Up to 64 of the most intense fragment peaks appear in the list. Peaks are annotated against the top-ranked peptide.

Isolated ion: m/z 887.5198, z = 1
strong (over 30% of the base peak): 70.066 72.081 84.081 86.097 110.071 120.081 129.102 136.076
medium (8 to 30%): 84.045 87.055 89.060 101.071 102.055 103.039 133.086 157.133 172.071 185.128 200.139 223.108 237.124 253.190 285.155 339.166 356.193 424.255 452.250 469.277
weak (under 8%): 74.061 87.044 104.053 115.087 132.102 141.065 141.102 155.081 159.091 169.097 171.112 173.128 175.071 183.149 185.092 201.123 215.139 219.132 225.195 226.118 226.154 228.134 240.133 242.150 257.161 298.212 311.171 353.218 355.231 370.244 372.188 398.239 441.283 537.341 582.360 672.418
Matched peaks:
86.10: immonium L/I
87.06: immonium N
132.10: y1
157.13: a2
185.13: b2
201.12: y2-H2O
219.13: y2
298.21: b3
355.23: b4
441.28: a5
452.25: b5-NH3
469.28: b5
582.36: b6
Possible sequences:
1) ALLGNISSI [0.98]
Modifications: none
Chemical formula: C39H70N10O13
Error: +0.2 ppm
Matched intensity: 21%
Bond coverage: 7 of 8
Protein: Solute carrier family 35 member F6 (SLC35F6, Q8N357)
Location: 265-273
Organism: Homo sapiens
Observed mass: 886.513 Da
Residues whose order the peaks leave open: A1-L2

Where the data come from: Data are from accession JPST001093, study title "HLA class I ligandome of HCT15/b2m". Organism: Homo sapiens. Immunopeptidomics study profiling the HLA class I ligandome (peptides presented by HLA class I) of the colorectal cancer cell line HCT15 carrying beta-2-microglobulin (HCT15/b2m). HLA class I complexes were immunoprecipitated with the W6/32 antibody and the eluted peptides analysed by LC-MS/MS; a single run is deposited. Prep note: protease digestion skipped. Source instrument: Q Exactive.